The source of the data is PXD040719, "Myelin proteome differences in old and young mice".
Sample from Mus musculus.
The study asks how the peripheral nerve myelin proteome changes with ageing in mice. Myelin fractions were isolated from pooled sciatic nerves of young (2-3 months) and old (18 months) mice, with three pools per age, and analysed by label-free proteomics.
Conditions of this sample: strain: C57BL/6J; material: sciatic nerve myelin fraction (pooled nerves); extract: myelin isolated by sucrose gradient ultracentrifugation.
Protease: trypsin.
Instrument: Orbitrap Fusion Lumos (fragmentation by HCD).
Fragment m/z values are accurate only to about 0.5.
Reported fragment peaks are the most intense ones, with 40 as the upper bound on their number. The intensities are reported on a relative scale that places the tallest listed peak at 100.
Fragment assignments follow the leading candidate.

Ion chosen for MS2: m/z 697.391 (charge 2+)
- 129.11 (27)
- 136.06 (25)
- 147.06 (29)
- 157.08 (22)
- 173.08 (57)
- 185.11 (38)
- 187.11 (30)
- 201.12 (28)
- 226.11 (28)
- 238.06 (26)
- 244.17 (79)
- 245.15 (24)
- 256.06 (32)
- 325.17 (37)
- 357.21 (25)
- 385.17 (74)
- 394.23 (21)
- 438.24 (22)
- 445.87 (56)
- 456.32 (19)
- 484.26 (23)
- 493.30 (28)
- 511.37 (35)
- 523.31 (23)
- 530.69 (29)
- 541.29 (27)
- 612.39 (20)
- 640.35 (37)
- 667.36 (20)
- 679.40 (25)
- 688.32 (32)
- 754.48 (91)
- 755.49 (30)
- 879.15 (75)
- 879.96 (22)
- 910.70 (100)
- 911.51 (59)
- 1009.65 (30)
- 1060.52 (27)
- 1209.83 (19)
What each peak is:
ion	m/z
y1-H2O	129.11
y1	147.06
a2	157.08
b2	185.11
y2-H2O	226.11
b3-H2O	238.06
y2	244.17
b3	256.06
y3-H2O	325.17
a4	357.21
b4	385.17
b5	484.26
y5-H2O	511.37
b6-H2O	523.31
b6	541.29
a7	612.39
b7	640.35
parent-H2O++	688.32
y7	754.48
y7 isotope	755.49
y9	910.70
y9 isotope	911.51
y10	1009.65
y12	1209.83
Peptide call: PSAEVGVPQVSVPK
Estimated confidence: 99%
Other possibilities: nothing close
PTMs: none
Calculated mass: 1392.7613 Da
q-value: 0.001
Protein: Periaxin (Prx, O55103)
Protein positions: 242-255
Measured neutral mass: 1392.767 Da
Specificity: one end was not made by the enzyme
Stretches of unproven order: P1-S2, P8-V12